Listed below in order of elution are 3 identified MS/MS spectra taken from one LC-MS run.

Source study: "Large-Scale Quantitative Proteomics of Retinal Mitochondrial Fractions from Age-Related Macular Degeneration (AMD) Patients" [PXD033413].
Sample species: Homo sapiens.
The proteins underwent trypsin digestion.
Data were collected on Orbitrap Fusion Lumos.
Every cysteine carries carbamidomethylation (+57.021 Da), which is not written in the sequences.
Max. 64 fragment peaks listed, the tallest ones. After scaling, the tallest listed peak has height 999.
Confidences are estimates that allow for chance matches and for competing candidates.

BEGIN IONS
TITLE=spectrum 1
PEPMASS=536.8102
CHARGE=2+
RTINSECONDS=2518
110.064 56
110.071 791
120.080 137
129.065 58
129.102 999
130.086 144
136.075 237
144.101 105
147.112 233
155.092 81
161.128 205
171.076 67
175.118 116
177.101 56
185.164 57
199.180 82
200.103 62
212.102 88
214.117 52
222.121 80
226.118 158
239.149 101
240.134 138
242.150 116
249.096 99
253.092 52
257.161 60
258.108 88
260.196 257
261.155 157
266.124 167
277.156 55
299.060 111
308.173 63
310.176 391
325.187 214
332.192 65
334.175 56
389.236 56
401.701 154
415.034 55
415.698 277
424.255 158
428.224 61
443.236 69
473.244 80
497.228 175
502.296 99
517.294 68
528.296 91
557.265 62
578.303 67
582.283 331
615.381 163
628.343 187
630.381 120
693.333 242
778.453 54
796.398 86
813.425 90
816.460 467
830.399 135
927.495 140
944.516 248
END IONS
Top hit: KQWLADALK [99%]
Calculated monoisotopic mass: 1071.6077 Da
Bonds covered: 6 of 8
Peptide ends: one end was not made by the enzyme
Assigned peaks: 129.10 [y1-H2O], 816.46 [y7], 260.20 [y2], 944.52 [y8], 147.11 [y1], 130.09 [y1-NH3], 927.50 [y8-NH3], 240.13 [b2-NH3], 630.38 [y6], 239.15 [b2-H2O], 528.30 [precursor-NH3^2+], 813.43 [b7], 258.11 [int(ADA)], 796.40 [b7-NH3], 443.24 [b3], 517.29 [y5], 257.16 [b2]

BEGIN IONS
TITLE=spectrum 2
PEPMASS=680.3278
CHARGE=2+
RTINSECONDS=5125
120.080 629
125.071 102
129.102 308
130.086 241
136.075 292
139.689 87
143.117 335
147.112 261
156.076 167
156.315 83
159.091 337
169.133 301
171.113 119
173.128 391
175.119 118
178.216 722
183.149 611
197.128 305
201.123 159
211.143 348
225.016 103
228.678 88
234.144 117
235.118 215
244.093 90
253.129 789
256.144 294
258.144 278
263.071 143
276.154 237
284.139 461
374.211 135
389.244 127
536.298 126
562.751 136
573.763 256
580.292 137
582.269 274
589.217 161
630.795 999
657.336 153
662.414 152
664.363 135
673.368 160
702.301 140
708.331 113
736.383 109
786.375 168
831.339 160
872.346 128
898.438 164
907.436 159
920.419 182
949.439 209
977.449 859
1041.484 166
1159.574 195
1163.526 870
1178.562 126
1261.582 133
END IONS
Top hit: VPWGSCHFLEK [99%]
Calculated monoisotopic mass: 1358.6441 Da
Bonds covered: 9 of 10
Peptide ends: one end was not made by the enzyme
Assigned peaks: 630.80 [y10^2+], 1163.53 [y9], 977.45 [y8], 120.08 [imm F], 284.14 [int(PW)], 159.09 [imm W], 129.10 [y1-H2O], 197.13 [b2], 169.13 [a2], 256.14 [int(PW-CO)], 258.14 [y2-H2O], 582.27 [y9^2+], 147.11 [y1], 573.76 [y9-NH3^2+], 130.09 [y1-NH3], 276.15 [y2], 920.42 [y7], 673.37 [y5], 389.24 [y3], 536.30 [y4]

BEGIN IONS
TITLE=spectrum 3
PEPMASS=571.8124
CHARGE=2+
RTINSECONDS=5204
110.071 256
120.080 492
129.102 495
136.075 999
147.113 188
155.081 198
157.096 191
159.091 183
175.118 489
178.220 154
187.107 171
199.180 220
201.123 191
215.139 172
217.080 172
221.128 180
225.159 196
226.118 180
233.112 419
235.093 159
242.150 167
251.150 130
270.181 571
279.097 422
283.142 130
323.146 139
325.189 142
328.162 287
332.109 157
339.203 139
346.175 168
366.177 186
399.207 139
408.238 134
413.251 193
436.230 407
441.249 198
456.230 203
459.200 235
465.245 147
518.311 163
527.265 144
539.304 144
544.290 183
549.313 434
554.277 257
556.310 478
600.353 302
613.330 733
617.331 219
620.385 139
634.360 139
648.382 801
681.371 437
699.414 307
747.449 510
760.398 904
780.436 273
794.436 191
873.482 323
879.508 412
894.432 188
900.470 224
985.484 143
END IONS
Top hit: GAHGIIVVYDV [99%]
Calculated monoisotopic mass: 1141.6132 Da
Bonds covered: 6 of 10
Peptide ends: one end was not made by the enzyme
Assigned peaks: 136.08 [imm Y], 648.38 [b7], 747.45 [b8], 549.31 [b6], 233.11 [y2], 436.23 [b5], 110.07 [imm H], 323.15 [b4], 620.39 [a7], 408.24 [a5]